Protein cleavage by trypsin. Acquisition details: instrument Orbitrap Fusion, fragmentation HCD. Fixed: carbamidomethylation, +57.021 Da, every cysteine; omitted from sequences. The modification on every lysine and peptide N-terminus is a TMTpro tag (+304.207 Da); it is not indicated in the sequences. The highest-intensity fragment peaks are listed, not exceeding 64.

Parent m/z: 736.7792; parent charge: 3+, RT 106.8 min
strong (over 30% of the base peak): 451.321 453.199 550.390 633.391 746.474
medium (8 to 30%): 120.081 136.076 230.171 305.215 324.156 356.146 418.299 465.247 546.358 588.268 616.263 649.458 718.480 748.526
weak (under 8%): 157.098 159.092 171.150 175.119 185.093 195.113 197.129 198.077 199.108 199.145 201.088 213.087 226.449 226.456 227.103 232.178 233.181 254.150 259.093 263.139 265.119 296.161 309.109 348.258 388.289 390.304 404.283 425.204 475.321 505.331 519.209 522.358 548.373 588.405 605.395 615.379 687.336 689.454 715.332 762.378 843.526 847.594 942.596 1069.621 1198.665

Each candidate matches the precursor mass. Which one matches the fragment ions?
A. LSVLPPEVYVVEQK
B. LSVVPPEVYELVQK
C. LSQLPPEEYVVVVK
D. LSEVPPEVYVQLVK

C - LSQLPPEEYVVVVK.

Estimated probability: 99%
Fragment matches: 451.321 y1, 550.390 y2, 649.458 y3, 748.526 y4, 847.594 y5, 418.299 b1, 505.331 b2, 633.391 b3, 746.474 b4, 843.526 b5, 1069.621 b7, 1198.665 b8, 615.379 b3-H2O, 390.304 a1, 605.395 a3, 718.480 a4, 171.150 int. VV-CO, 195.113 int. PP, 199.108 int. PE-CO, 199.145 int. VV, 227.103 int. PE, 259.093 int. EE, 263.139 int. YV, 324.156 int. PPE, 356.146 int. PEE, 453.199 int. PPEE, 519.209 int. PEEY, 616.263 int. PPEEY, 715.332 int. PPEEYV, 136.076 imm(Y), 305.215 cleaved tag